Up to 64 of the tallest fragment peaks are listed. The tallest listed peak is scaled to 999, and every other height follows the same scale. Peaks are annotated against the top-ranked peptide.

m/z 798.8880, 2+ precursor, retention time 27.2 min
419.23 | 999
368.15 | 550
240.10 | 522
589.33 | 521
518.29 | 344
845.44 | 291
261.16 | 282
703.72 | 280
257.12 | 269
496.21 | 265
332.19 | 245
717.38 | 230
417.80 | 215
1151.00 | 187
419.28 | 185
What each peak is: 261.16 [y3 +GGK], 332.19 [y4 +A], 419.23 [y5 +S], 518.29 [y6 +V], 589.33 [y7 +A], 717.38 [y8 +Q], 845.44 [y9 +Q], 240.10 [b2 +[-17.0265]-QQ], 368.15 [b3 +Q], 496.21 [b4 +Q], 257.12 [internal QQ]
Sequence: [-17.0265]-QQQQQQQQAVSAGGK
Reliability: near certain
Modified residues: cyclisation to pyroglutamate on the N-terminus
Chemical formula: C64H105N23O25
Theoretical neutral mass: 1595.7652 Da
Mass error: -2.3 ppm
Bonds covered: 10 of 14
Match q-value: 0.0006
Protein: Nucleosome assembly protein (CHLRE_02g095082v5, A0A2K3E1Q3)
Precursor neutral mass: 1595.761 Da

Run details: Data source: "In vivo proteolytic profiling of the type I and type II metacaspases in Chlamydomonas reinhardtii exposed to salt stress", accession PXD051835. The biological source of the sample is Chlamydomonas reinhardtii. Proteins were digested with trypsin. The peptides were measured on Q Exactive HF.